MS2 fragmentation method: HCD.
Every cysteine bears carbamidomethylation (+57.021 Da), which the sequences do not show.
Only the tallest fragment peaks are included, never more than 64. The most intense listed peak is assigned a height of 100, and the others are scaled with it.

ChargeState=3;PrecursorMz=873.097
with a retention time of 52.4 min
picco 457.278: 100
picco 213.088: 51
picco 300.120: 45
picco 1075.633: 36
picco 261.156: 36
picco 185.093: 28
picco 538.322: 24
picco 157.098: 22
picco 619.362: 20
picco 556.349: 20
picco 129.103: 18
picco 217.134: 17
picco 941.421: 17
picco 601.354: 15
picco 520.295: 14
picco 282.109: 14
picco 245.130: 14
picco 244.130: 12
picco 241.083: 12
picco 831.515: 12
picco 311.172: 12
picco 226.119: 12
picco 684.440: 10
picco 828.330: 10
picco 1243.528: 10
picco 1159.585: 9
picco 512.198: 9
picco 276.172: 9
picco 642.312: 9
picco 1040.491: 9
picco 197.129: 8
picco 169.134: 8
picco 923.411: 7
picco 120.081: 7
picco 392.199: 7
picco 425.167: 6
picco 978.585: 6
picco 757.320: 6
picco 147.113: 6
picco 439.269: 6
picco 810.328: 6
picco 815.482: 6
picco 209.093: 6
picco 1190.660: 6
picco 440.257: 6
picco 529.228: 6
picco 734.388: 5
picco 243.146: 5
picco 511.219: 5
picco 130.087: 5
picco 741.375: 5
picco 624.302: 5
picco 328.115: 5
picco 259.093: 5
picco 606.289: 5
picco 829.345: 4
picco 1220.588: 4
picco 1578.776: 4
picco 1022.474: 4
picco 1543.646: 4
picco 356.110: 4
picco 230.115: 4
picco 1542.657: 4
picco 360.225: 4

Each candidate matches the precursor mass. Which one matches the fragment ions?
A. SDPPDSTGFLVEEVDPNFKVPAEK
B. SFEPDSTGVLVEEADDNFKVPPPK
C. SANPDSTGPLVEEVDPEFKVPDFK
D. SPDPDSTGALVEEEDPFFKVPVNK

The answer is D. b and y ions matched to peaks: 4 for A, 1 for B, 2 for C and 18 for D.

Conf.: 0.99
Assigned peaks: {"120.081": "imm F", "129.103": "y_1-H2O+", "130.087": "y_1-NH3+", "147.113": "y_1+", "157.098": "a_2+", "169.134": "internal-VP-CO", "185.093": "b_2+", "197.129": "internal-VP", "213.088": "internal-PD", "217.134": "internal-PF-CO", "230.115": "internal-TGA", "241.083": "internal-EE-H2O", "243.146": "y_2-H2O+", "244.130": "y_2-NH3+", "245.130": "internal-PF", "259.093": "internal-EE", "261.156": "y_2+", "276.172": "internal-FK", "282.109": "b_3-H2O+", "300.120": "b_3+", "311.172": "internal-PVN", "328.115": "internal-DPD", "360.225": "y_3+", "392.199": "internal-PFF", "425.167": "internal-PDPD", "439.269": "y_4-H2O+", "457.278": "y_4+", "512.198": "b_5+", "520.295": "internal-PFFK", "529.228": "internal-PDSTGA", "538.322": "y_9++", "556.349": "y_5+", "619.362": "internal-PFFKV", "684.440": "y_6+", "810.328": "b_9-H2O+", "831.515": "y_7+", "923.411": "b_10-H2O+", "941.421": "b_10+", "978.585": "y_8+", "1022.474": "b_11-H2O+", "1040.491": "b_11+", "1075.633": "y_9+", "1159.585": "y_21++", "1190.660": "y_10+", "1542.657": "b_15+"}